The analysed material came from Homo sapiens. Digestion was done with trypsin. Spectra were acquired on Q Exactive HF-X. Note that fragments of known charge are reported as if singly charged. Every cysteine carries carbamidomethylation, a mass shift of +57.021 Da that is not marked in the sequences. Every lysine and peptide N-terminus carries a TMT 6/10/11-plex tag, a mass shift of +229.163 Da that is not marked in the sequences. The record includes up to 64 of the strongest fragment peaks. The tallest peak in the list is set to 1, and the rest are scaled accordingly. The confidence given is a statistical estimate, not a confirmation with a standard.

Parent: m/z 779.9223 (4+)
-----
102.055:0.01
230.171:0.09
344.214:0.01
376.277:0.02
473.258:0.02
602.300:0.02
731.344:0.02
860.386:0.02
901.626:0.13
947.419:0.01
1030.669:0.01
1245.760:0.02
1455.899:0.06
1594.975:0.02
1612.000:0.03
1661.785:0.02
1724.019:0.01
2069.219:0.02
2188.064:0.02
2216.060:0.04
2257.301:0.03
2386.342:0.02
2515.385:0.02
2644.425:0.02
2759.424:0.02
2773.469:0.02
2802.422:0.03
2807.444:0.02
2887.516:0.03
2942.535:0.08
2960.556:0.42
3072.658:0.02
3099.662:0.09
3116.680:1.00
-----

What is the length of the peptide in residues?
Residues: 21.

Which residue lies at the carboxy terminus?
Lysine, written K.

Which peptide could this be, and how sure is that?
- NEEEESTSQIERPLSQEPAKK [99%]

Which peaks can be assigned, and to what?
376.277: y1; 901.626: y4; 1030.669: y5; 1245.760: y7; 1455.899: y9; 1612.000: y10; 2069.219: y14; 2257.301: y16; 2386.342: y17; 2515.385: y18; 2644.425: y19; 2773.469: y20; 344.214: b1; 473.258: b2; 602.300: b3; 731.344: b4; 860.386: b5; 947.419: b6; 1661.785: b12; 2216.060: b17; 1594.975: y10-NH3; 1724.019: y11-NH3; 2188.064: a17; 3116.680: prec; 102.055: immonium E; 230.171: tag ion

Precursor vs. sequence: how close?
The calculated m/z comes out at 779.9224, for an error of -0.2 ppm.

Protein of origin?
RNA-binding protein 34 (RBM34, P42696), residues 85 to 105.

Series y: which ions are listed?
y1, y4, y5, y7, y9, y10, y14, y16, y17, y18, y19 and y20.